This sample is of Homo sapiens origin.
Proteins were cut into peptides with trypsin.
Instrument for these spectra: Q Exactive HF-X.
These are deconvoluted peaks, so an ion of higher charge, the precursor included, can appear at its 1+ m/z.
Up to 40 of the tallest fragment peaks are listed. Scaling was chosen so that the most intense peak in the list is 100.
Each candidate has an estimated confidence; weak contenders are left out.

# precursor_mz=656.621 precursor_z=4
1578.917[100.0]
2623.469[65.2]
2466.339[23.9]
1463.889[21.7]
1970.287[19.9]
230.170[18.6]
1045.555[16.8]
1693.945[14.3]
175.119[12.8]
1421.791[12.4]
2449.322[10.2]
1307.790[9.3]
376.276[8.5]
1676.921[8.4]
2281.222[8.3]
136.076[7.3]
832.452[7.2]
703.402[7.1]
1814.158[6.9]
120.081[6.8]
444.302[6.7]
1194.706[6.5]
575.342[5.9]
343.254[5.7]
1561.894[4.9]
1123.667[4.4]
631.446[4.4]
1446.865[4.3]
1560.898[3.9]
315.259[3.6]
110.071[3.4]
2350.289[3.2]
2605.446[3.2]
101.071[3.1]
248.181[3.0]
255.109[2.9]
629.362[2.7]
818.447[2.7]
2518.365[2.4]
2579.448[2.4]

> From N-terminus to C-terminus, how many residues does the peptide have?
Length: 18 residues.

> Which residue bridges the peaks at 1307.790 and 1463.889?
A residue mass of 156.101, that of arginine (R), matches the observed gap of 156.099.

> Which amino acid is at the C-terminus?
Arginine (R)

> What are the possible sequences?
(+229.16)-ITMQNLN(+0.98)DRLASYLEK(+229.16)VR
P(correct): 99%

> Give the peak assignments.
y1 (175.119), y3 (631.446), y7 (1123.667), y8 (1194.706), y9 (1307.790), y10 (1463.889), y11 (1578.917), y12 (1693.945), y17 (2281.222), b1 (343.254), b2 (444.302), b3 (575.342), b4 (703.402), b7 (1045.555), b16 (2350.289), y10-17 (1446.865), y11-18 (1560.898), y11-17 (1561.894), y12-17 (1676.921), a1 (315.259), prec (2623.469), immonium Q (101.071), immonium Y (136.076), tag ion (230.170)